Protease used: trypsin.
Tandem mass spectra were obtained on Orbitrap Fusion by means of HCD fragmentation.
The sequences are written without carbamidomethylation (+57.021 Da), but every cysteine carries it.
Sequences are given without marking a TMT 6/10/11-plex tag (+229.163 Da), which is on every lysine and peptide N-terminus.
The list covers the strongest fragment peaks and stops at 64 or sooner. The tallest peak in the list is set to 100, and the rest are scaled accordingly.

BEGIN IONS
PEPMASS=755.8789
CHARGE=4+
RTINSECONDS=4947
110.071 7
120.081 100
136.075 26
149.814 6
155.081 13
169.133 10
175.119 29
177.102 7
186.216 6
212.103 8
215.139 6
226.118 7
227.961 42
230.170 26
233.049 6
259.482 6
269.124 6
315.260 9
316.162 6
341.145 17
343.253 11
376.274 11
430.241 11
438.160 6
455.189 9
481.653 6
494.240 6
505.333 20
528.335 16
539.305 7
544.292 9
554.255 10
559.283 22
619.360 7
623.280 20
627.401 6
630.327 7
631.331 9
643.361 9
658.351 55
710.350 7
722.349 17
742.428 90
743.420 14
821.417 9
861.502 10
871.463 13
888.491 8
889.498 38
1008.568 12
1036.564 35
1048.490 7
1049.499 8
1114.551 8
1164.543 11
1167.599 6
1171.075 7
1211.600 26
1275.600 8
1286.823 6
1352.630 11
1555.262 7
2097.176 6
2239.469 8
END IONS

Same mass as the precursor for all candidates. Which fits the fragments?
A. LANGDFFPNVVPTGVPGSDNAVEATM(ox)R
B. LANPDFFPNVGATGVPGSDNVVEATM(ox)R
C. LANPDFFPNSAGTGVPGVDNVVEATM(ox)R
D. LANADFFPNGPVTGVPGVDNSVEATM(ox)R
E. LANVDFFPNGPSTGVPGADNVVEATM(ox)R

E, which is LANVDFFPNGPSTGVPGADNVVEATM(ox)R.

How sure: 0.99
What each peak is:
175.12	y1
212.10	y3²⁺
494.24	y4
623.28	y5
722.35	y6
821.42	y7
1275.60	y12
343.25	b1
528.34	b3
627.40	b4
742.43	b5
889.50	b6
1036.56	b7
430.24	y4-CH4SO
559.28	y5-CH4SO
658.35	y6-CH4SO
871.46	y8-CH4SO
1114.55	y11-CH4SO
1211.60	y12-CH4SO
315.26	a1
861.50	a6
1008.57	a7
155.08	internal-GP
226.12	internal-PGA
269.12	internal-PNG
341.15	internal-PGAD
455.19	internal-PGADN
554.26	internal-PNGPST
120.08	Imm-F
230.17	whole tag